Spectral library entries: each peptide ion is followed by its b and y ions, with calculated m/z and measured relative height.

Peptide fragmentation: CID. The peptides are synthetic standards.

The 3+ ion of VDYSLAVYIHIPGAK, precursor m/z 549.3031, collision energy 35
-----
1. 215.103|7% b2
2. 243.158|1% y5(2+)
3. 275.171|1% y3
4. 311.687|1% y6(2+)
5. 368.229|1% y7(2+)
6. 372.224|2% y4
7. 378.166|2% b3
8. 449.761|4% y8(2+)
9. 465.198|2% b4
10. 485.308|1% y5
11. 499.295|5% y9(2+)
12. 534.814|13% y10(2+)
13. 578.282|2% b5
14. 581.301|1% b10(2+)
15. 591.356|19% y11(2+)
16. 622.367|1% y6
17. 634.872|24% y12(2+)
18. 637.843|1% b11(2+)
19. 649.319|1% b6
20. 686.369|1% b12(2+)
21. 716.403|100% y13(2+)
22. 735.451|1% y7
23. 748.388|1% b7
24. 773.917|27% y14(2+)
25. 898.515|1% y8
26. 911.451|1% b8
27. 997.583|1% y9
28. 1024.535|1% b9
29. 1068.620|1% y10
30. 1161.594|1% b10
-----

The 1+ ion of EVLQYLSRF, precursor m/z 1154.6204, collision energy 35
-----
1. 322.187|1% y2
2. 342.202|2% b3
3. 409.219|4% y3
4. 470.261|6% b4
5. 522.303|6% y4
6. 633.324|15% b5
7. 685.367|13% y5
8. 746.408|8% b6
9. 813.425|9% y6
10. 833.440|3% b7
11. 926.509|8% y7
12. 989.541|100% b8
13. 1025.578|92% y8
-----

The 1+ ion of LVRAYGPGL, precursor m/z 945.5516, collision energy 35
-----
1. 286.176|4% y3
2. 343.198|4% y4
3. 369.261|10% b3
4. 440.298|5% b4
5. 506.261|4% y5
6. 577.298|3% y6
7. 603.361|9% b5
8. 660.383|10% b6
9. 733.399|7% y7
10. 757.436|2% b7
11. 814.457|11% b8
12. 832.468|100% y8
-----

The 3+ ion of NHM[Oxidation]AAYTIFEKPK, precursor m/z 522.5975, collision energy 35
-----
1. 147.113|1% y1
2. 200.076|1% b3(2+)
3. 244.166|11% y2
4. 251.155|1% y4(2+)
5. 252.109|4% b2
6. 271.113|1% b5(2+)
7. 324.689|15% y5(2+)
8. 352.645|1% b6(2+)
9. 372.261|12% y3
10. 381.231|12% y6(2+)
11. 399.145|4% b3
12. 403.169|13% b7(2+)
13. 431.755|17% y7(2+)
14. 459.711|31% b8(2+)
15. 470.182|7% b4
16. 501.303|100% y4
17. 513.287|16% y8(2+)
18. 533.245|1% b9(2+)
19. 541.219|10% b5
20. 548.805|2% y9(2+)
21. 584.324|6% y10(2+)
22. 597.766|5% b10(2+)
23. 648.372|80% y5
24. 657.842|26% y11(2+)
25. 661.814|15% b11(2+)
26. 704.282|11% b6
27. 710.340|5% b12(2+)
28. 726.371|5% y12(2+)
29. 761.456|17% y6
30. 805.330|15% b7
31. 862.503|6% y7
32. 918.414|4% b8
33. 1025.567|1% y8
34. 1065.482|1% b9
35. 1096.604|1% y9
36. 1194.525|1% b10
-----

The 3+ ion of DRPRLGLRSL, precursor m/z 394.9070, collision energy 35
-----
1. 132.102|14% y1
2. 185.098|6% b3(2+)
3. 188.121|1% y3(2+)
4. 219.134|4% y2
5. 263.148|22% b4(2+)
6. 272.135|13% b2
7. 273.174|5% y5(2+)
8. 329.716|7% y6(2+)
9. 348.201|7% b6(2+)
10. 369.188|7% b3
11. 375.235|41% y3
12. 404.743|10% b7(2+)
13. 407.767|2% y7(2+)
14. 456.293|100% y8(2+)
15. 488.319|11% y4
16. 525.289|1% b4
17. 526.310|9% b9(2+)
18. 534.343|1% y9(2+)
19. 545.341|35% y5
20. 638.373|1% b5
21. 658.425|22% y6
22. 695.395|1% b6
23. 808.479|1% b7
-----

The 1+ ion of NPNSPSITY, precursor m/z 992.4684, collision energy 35
-----
1. 283.129|1% y2
2. 326.146|1% b3
3. 396.213|10% y3
4. 413.178|14% b4
5. 483.245|2% y4
6. 510.231|2% b5
7. 580.298|100% y5
8. 597.263|6% b6
9. 667.330|69% y6
10. 710.347|59% b7
11. 781.373|22% y7
12. 811.394|46% b8
13. 878.425|68% y8
-----

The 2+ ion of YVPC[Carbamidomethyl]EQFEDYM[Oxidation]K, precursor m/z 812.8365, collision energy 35
-----
1. 263.139|1% b2
2. 294.148|1% y2
3. 360.192|1% b3
4. 457.212|1% y3
5. 520.222|1% b4
6. 553.229|1% y8(2+)
7. 572.238|1% y4
8. 633.244|1% y9(2+)
9. 681.771|100% y10(2+)
10. 701.281|1% y5
11. 731.305|1% y11(2+)
12. 777.324|1% b6
13. 848.349|1% y6
14. 924.392|1% b7
15. 976.408|1% y7
16. 1053.435|1% b8
17. 1105.451|1% y8
18. 1168.462|1% b9
19. 1265.481|1% y9
20. 1331.525|1% b10
21. 1362.534|7% y10
22. 1461.603|1% y11
23. 1478.560|1% b11
-----

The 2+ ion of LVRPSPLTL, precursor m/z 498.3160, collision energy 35
-----
1. 213.160|1% b2
2. 233.150|17% y2
3. 277.176|1% b5(2+)
4. 325.703|1% b6(2+)
5. 346.234|1% y3
6. 369.261|15% b3
7. 382.245|2% b7(2+)
8. 392.240|1% y7(2+)
9. 432.769|100% b8(2+)
10. 441.774|1% y8(2+)
11. 443.286|6% y4
12. 466.314|1% b4
13. 530.318|1% y5
14. 553.346|7% b5
15. 627.371|13% y6
16. 650.398|1% b6
17. 763.482|31% b7
18. 783.472|3% y7
19. 864.530|12% b8
20. 882.541|1% y8
-----

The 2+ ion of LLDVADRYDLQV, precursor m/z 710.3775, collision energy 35
-----
1. 227.175|2% b2
2. 246.145|5% y2
3. 342.202|7% b3
4. 359.229|4% y3
5. 392.222|1% b7(2+)
6. 397.214|1% y6(2+)
7. 441.271|3% b4
8. 454.727|1% y7(2+)
9. 474.256|2% y4
10. 490.246|1% y8(2+)
11. 512.308|5% b5
12. 531.267|4% b9(2+)
13. 587.809|13% b10(2+)
14. 597.293|18% y10(2+)
15. 627.335|4% b6
16. 637.319|13% y5
17. 651.838|100% b11(2+)
18. 653.836|4% y11(2+)
19. 783.436|6% b7
20. 793.420|3% y6
21. 908.447|9% y7
22. 946.499|9% b8
23. 979.484|14% y8
24. 1061.526|16% b9
25. 1078.553|4% y9
26. 1174.610|32% b10
27. 1193.580|7% y10
28. 1302.669|2% b11
29. 1306.664|1% y11
-----

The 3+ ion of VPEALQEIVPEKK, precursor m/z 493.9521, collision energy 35
-----
1. 138.108|1% y2(2+)
2. 147.113|1% y1
3. 197.128|3% b2
4. 202.629|1% y3(2+)
5. 251.155|5% y4(2+)
6. 275.208|15% y2
7. 300.689|2% y5(2+)
8. 326.171|2% b3
9. 357.231|4% y6(2+)
10. 397.208|1% b4
11. 404.250|1% y3
12. 421.753|2% y7(2+)
13. 501.303|33% y4
14. 510.292|2% b5
15. 542.324|2% y9(2+)
16. 577.843|9% y10(2+)
17. 600.372|14% y5
18. 638.351|3% b6
19. 642.364|42% y11(2+)
20. 667.372|2% b12(2+)
21. 690.890|100% y12(2+)
22. 713.456|3% y6
23. 767.393|19% b7
24. 842.498|3% y7
25. 880.477|20% b8
26. 970.557|1% y8
27. 979.546|12% b9
28. 1154.678|1% y10
29. 1205.641|1% b11
-----

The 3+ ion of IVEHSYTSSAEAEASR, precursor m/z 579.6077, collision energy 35
-----
1. 167.098|1% y3(2+)
2. 175.119|4% y1
3. 213.160|1% b2
4. 231.619|1% y4(2+)
5. 240.134|1% b4(2+)
6. 262.151|23% y2
7. 267.138|5% y5(2+)
8. 283.650|1% b5(2+)
9. 331.659|6% y6(2+)
10. 333.188|45% y3
11. 342.202|1% b3
12. 365.182|1% b6(2+)
13. 367.177|13% y7(2+)
14. 410.693|9% y8(2+)
15. 415.706|3% b7(2+)
16. 454.209|9% y9(2+)
17. 459.222|6% b8(2+)
18. 462.231|87% y4
19. 479.261|4% b4
20. 502.738|9% b9(2+)
21. 504.733|5% y10(2+)
22. 533.268|100% y5
23. 566.293|1% b5
24. 602.778|87% b11(2+)
25. 629.781|20% y12(2+)
26. 638.296|56% b12(2+)
27. 662.310|91% y6
28. 698.310|1% y13(2+)
29. 702.818|63% b13(2+)
30. 729.357|19% b6
31. 733.348|22% y7
32. 738.336|49% b14(2+)
33. 762.832|8% y14(2+)
34. 781.852|20% b15(2+)
35. 812.366|3% y15(2+)
36. 820.380|9% y8
37. 830.404|13% b7
38. 907.412|4% y9
39. 917.436|10% b8
40. 1004.468|9% b9
41. 1008.459|1% y10
42. 1075.505|11% b10
43. 1171.523|1% y11
44. 1204.548|4% b11
45. 1275.585|1% b12
46. 1404.628|1% b13
-----